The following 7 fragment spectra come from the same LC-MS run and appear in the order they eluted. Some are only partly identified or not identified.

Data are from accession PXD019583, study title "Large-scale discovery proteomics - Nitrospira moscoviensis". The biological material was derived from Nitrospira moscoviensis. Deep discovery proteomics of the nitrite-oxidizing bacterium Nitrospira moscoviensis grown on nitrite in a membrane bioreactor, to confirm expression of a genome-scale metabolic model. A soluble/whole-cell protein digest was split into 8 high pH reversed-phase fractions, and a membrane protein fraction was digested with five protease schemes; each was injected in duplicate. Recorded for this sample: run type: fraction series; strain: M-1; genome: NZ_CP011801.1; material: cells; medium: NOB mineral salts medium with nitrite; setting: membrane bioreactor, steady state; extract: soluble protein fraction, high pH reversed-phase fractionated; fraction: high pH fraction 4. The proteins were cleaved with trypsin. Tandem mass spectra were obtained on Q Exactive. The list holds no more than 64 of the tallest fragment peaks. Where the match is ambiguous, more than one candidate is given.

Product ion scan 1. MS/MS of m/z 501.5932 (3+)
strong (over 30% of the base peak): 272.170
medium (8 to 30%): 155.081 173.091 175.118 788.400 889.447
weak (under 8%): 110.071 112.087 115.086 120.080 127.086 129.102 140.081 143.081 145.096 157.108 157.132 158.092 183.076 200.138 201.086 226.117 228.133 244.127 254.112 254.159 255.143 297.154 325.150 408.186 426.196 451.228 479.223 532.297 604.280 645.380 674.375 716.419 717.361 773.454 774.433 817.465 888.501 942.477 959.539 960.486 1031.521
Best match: EAAATALGQFRDPR
Conf.: 0.90
Mass error: -4.0 ppm
Share of listed intensity explained: 65%
Backbone bonds with an ion: 4 of 13
Organism: Nitrospira moscoviensis
Observed mass: 1501.758 Da
Order not fixed by the main ion series: E1-A2, A3-F10, R11-D12
Assigned peaks:
112.087 immonium R-NH3
115.086 int(AA-CO)
120.080 immonium F
143.081 int(AA)
157.108 y1-H2O
158.092 y1-NH3
173.091 a2
175.118 y1
183.076 b2-H2O
201.086 b2
244.127 a3
254.112 b3-H2O
254.159 y2-H2O
255.143 y2-NH3
272.170 y2
325.150 b4-H2O
426.196 b5-H2O
942.477 b10-H2O
960.486 b10

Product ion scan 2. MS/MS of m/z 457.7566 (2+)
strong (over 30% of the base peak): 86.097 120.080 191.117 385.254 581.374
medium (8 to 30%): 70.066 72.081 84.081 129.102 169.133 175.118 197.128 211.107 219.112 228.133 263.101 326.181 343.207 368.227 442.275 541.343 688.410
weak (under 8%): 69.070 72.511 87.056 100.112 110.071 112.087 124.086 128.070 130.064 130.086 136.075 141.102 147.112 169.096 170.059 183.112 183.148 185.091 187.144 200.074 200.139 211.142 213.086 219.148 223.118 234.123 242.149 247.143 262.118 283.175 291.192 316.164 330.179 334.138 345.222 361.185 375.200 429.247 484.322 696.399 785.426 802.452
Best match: AFDPVPLR
Conf.: 0.99
Mass error: -3.8 ppm
Share of listed intensity explained: 67%
Backbone bonds with an ion: 5 of 7
Organism: Nitrospira moscoviensis
Observed mass: 913.499 Da
Order not fixed by the main ion series: A1-F2, P6-L7
Assigned peaks:
70.066 immonium P
72.081 immonium V
86.097 immonium L/I
112.087 immonium R-NH3
120.080 immonium F
169.133 int(PV-CO)
175.118 y1
183.148 int(PL-CO)
185.091 int(DP-CO)
191.117 a2
197.128 int(PV)
211.142 int(PL)
213.086 int(DP)
219.112 b2
263.101 int(FD)
291.192 y5²⁺
334.138 b3
368.227 y3-NH3
385.254 y3
484.322 y4
581.374 y5
696.399 y6
Likely co-fragmented peptide: INFVVPAR/2 at m/z 458.27, with b2 228.133, y3 343.207, b3 375.200, y4 442.275, y5 541.343, y6 688.410, y7 802.452

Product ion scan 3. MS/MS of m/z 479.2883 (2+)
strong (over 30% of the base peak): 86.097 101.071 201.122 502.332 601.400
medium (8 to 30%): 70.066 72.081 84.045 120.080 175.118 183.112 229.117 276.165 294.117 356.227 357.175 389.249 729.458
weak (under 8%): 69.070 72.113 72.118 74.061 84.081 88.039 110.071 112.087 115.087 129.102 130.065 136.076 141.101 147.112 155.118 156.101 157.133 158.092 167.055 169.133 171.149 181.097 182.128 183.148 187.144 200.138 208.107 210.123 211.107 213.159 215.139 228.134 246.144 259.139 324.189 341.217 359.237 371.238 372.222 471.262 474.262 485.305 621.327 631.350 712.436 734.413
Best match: DIQVILTR
Conf.: 0.99
Mass error: -3.6 ppm
Share of listed intensity explained: 77%
Backbone bonds with an ion: 6 of 7
Organism: Nitrospira moscoviensis
Observed mass: 956.562 Da
Order not fixed by the main ion series: D1-I2
Assigned peaks:
72.081 immonium V
74.061 immonium T
84.045 immonium Q-NH3
86.097 immonium L/I
88.039 a1
101.071 immonium Q
112.087 immonium R-NH3
158.092 y1-NH3
175.118 y1
187.144 int(LT-CO)
200.138 int(QV-CO)
201.122 a2
211.107 b2-H2O
213.159 int(VI)
215.139 int(LT)
228.134 int(QV)
229.117 b2
259.139 y2-NH3
276.165 y2
341.217 int(IQV)
356.227 y6-H2O²⁺
357.175 b3
371.238 y3-H2O
372.222 y3-NH3
389.249 y3
485.305 y4-NH3
502.332 y4
601.400 y5
712.436 y6-NH3
729.458 y6

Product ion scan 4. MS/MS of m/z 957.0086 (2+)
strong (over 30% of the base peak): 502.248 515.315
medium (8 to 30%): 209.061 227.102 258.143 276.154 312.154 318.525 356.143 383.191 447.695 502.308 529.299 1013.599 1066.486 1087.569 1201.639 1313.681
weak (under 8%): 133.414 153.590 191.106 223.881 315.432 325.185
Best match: LPNPGEAHINGVIVPEEK
Conf.: 0.60
Other contenders: none of these (prob. 0.40)
Observed mass: 1912.003 Da
Assigned peaks:
258.143 y2-H2O
276.154 y2
325.185 b3
356.143 int(PEE)
502.248 y4

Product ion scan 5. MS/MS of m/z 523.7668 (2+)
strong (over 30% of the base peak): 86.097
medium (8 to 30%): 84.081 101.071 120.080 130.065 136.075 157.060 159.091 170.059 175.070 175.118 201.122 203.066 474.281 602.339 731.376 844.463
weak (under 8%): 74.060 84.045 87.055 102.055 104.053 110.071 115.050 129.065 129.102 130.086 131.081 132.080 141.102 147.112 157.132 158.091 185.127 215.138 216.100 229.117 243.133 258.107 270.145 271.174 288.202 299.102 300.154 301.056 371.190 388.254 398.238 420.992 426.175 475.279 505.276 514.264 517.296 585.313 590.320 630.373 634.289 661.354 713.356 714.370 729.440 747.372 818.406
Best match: SDLEQWIR
Conf.: 0.99
Mass error: -0.2 ppm
Share of listed intensity explained: 61%
Backbone bonds with an ion: 6 of 7
Organism: Nitrospira moscoviensis
Observed mass: 1045.519 Da
Order not fixed by the main ion series: S1-D2
Assigned peaks:
84.045 immonium E-H2O
86.097 immonium L/I
101.071 immonium Q
102.055 immonium E
158.091 y1-NH3
159.091 immonium W
175.070 a2
175.118 y1
201.122 int(DL-CO)
203.066 b2
215.138 int(LE-CO)
229.117 int(DL)
243.133 int(LE)
258.107 int(EQ)
271.174 y2-NH3
288.202 y2
371.190 int(LEQ)
474.281 y3
585.313 y4-NH3
602.339 y4
731.376 y5
844.463 y6

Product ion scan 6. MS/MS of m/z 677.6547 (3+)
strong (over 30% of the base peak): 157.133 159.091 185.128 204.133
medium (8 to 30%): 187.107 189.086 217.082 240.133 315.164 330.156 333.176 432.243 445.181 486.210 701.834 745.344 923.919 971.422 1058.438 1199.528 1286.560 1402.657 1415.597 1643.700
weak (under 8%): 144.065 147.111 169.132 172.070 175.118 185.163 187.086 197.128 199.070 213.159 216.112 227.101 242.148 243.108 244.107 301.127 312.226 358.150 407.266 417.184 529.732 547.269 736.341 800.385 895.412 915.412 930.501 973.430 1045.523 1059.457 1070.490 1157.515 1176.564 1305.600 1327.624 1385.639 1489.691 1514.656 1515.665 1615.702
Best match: ALGGGWSPEMDRVQDVEKG
Conf.: 0.99
Mass error: -5.1 ppm
Share of listed intensity explained: 62%
Backbone bonds with an ion: 12 of 18
Organism: Nitrospira moscoviensis
Observed mass: 2029.942 Da
Order not fixed by the main ion series: A1-L2, G4-W6, R12-Q14, K18-G19
Assigned peaks:
157.133 a2
159.091 immonium W
172.070 int(GGG)
185.128 b2
187.107 y2-NH3
204.133 y2
216.112 int(GW-CO)
227.101 int(PE)
242.148 b3
244.107 int(GW)
301.127 int(GGW)
315.164 y3-H2O
333.176 y3
358.150 int(GGGW)
432.243 y4
547.269 y5
701.834 y12²⁺
736.341 y13-H2O²⁺
745.344 y13²⁺
895.412 y16²⁺
915.412 y17-NH3²⁺
923.919 y17²⁺
930.501 y8
1045.523 y9
1176.564 y10
1305.600 y11
1385.639 y12-NH3
1402.657 y12
1489.691 y13

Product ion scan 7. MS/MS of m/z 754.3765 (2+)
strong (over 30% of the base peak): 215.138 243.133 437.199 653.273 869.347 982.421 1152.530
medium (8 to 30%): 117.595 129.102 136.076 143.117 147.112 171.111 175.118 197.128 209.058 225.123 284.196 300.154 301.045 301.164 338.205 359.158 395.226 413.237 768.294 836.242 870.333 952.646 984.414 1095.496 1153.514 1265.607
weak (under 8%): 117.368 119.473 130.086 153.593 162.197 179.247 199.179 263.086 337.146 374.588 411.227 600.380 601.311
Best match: EIIGILTDTDMMR
Conf.: 0.99
Mass error: -2.5 ppm
Share of listed intensity explained: 67%
Backbone bonds with an ion: 9 of 12
Organism: Nitrospira moscoviensis
Observed mass: 1506.738 Da
Order not fixed by the main ion series: E1-I2, T9-D10
Assigned peaks:
143.117 int(IG-CO)
171.111 int(IG)
175.118 y1
215.138 a2
225.123 b2-H2O
243.133 b2
263.086 int(MM)
284.196 int(IIG)
338.205 b3-H2O
395.226 b4-H2O
413.237 b4
437.199 y3
653.273 y5
768.294 y6
869.347 y7
982.421 y8
1095.496 y9
1152.530 y10
1265.607 y11